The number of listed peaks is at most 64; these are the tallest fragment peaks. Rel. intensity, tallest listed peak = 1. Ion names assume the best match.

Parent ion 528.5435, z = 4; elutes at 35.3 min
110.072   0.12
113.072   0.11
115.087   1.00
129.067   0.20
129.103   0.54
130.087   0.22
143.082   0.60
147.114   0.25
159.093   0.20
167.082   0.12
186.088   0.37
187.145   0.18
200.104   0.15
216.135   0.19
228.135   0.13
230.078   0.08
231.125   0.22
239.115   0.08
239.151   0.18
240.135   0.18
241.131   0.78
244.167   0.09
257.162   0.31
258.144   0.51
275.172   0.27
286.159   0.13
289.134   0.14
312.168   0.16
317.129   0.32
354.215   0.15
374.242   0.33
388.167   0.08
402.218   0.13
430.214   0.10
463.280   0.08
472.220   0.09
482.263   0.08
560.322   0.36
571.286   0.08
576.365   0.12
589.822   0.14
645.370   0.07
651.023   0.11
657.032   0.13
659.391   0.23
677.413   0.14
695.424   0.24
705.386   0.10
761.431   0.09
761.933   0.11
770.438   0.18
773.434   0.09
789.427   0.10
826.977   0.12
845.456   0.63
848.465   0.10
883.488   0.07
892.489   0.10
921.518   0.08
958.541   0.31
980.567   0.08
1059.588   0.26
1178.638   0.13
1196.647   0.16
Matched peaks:
m/z 147.11: y1
m/z 275.17: y2
m/z 374.24: y3
m/z 560.32: y4
m/z 659.39: y5
m/z 845.46: y7
m/z 958.54: y8
m/z 1059.59: y9
m/z 1196.65: y10
m/z 770.44: y13²⁺
m/z 826.98: y14²⁺
m/z 657.03: y18³⁺
m/z 143.08: b2
m/z 200.10: b3
m/z 129.10: y1-H2O
m/z 130.09: y1-NH3
m/z 257.16: y2-H2O
m/z 258.14: y2-NH3
m/z 1178.64: y10-H2O
m/z 589.82: y10-H2O²⁺
m/z 761.43: y13-H2O²⁺
m/z 761.93: y13-NH3²⁺
m/z 115.09: a2
m/z 129.07: int(AG)
m/z 186.09: int(GAG)
m/z 216.14: int(SK)
m/z 228.14: int(VQ)
m/z 239.12: int(HT)
m/z 317.13: int(GAGM)
m/z 472.22: int(GEVW)
m/z 110.07: immonium H
m/z 159.09: immonium W
Shortlist:
1. AAGAGMISKKHTLGEVWVQK (high, 99%)
Modifications: none; Formula: C94H155N27O26S; Monoisotopic mass: 2110.1357 Da; Intensity explained: 66%; Backbone bonds with an ion: 13 of 19; Protein match: 60S ribosomal export protein NMD3 (NMD3, Q96D46); Neutral mass: 2110.145 Da

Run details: Biological source: Homo sapiens. Peptides were produced with trypsin as the protease. The data were collected using HCD fragmentation.